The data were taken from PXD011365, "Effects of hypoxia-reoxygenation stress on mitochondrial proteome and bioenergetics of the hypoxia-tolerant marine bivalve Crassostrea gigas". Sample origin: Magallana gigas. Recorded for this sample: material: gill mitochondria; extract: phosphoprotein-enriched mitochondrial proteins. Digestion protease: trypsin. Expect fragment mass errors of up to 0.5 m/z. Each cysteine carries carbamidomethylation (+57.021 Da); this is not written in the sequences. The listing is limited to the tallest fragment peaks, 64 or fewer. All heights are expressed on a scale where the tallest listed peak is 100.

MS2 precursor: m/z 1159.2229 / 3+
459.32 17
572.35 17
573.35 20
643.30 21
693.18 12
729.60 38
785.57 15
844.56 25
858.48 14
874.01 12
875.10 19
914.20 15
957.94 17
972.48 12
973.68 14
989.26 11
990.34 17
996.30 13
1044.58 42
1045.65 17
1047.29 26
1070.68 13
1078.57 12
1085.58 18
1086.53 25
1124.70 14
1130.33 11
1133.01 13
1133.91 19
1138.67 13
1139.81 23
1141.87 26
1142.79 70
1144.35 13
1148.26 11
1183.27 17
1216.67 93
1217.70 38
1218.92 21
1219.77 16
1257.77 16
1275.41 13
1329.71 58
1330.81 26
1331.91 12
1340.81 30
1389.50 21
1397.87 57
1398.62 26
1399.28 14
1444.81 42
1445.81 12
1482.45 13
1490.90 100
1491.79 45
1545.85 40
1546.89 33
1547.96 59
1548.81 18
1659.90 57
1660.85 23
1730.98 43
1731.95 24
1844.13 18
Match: GLIVLWDNEASNADQTYNSTQQLESLSWHR (prob. 0.90)
Monoisotopic mass: 3474.6440 Da | Error: +0.8 ppm | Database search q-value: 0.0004 | Neutral mass: 3474.647 Da | Order not fixed by the main ion series: G1-L5, D7-A10, N12-A13, D14-T16, Y17-L23, S25-R30
Ion assignments:
459.32 17 none
572.35 17 none
573.35 20 none
643.30 21 none
693.18 12 none
729.60 38 none
785.57 15 y(6)
844.56 25 none
858.48 14 none
874.01 12 none
875.10 19 y(14)++
914.20 15 y(7)
957.94 17 none
972.48 12 none
973.68 14 none
989.26 11 none
990.34 17 none
996.30 13 none
1044.58 42 none
1045.65 17 none
1047.29 26 y(17)++
1070.68 13 none
1078.57 12 none
1085.58 18 none
1086.53 25 none
1124.70 14 none
1130.33 11 none
1133.01 13 none
1133.91 19 none
1138.67 13 none
1139.81 23 y(19)++
1141.87 26 none
1142.79 70 none
1144.35 13 none
1148.26 11 none
1183.27 17 y(20)++
1216.67 93 none
1217.70 38 none
1218.92 21 none
1219.77 16 none
1257.77 16 none
1275.41 13 none
1329.71 58 none
1330.81 26 none
1331.91 12 none
1340.81 30 none
1389.50 21 none
1397.87 57 y(24)++
1398.62 26 none
1399.28 14 none
1444.81 42 none
1445.81 12 none
1482.45 13 none
1490.90 100 y(25)++
1491.79 45 none
1545.85 40 none
1546.89 33 none
1547.96 59 none
1548.81 18 none
1659.90 57 none
1660.85 23 none
1730.98 43 none
1731.95 24 none
1844.13 18 none